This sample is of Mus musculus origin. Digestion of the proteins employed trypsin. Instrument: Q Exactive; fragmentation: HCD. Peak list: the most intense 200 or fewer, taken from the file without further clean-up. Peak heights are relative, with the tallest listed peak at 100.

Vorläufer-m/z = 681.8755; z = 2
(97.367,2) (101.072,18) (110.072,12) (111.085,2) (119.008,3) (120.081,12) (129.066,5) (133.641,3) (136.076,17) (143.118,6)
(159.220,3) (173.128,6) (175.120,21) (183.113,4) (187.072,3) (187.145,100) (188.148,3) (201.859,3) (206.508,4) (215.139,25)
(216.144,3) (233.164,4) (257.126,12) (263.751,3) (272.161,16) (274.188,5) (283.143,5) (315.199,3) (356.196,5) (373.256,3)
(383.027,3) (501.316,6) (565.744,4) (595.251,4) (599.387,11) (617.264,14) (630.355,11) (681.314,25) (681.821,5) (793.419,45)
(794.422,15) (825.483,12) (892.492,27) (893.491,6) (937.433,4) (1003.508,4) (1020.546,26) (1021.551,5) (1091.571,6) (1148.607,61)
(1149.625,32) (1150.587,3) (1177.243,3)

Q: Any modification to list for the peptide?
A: No modification to report.

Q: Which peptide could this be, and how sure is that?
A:
* TIGAQVYEQVVR, firm

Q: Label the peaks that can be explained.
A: 187.15 [a2+] | 1148.61 [y10+] | 793.42 [y6+] | 892.49 [y7+] | 1020.55 [y8+] | 215.14 [b2+] | 175.12 [y1+] | 101.07 [imm(Q)] | 136.08 [imm(Y)] | 272.16 [b3+] | 794.42 [y6+ M+1] | 257.13 [int(GAQ)] | 630.36 [y5+] | 893.49 [y7+ M+1] | 501.32 [y4+] | 274.19 [y2+] | 356.20 [int(GAQV)] | 1021.55 [y8+ M+1] | 129.07 [int(GA)] | 373.26 [y3+] | 216.14 [b2+ M+1] | 188.15 [a2+ M+1]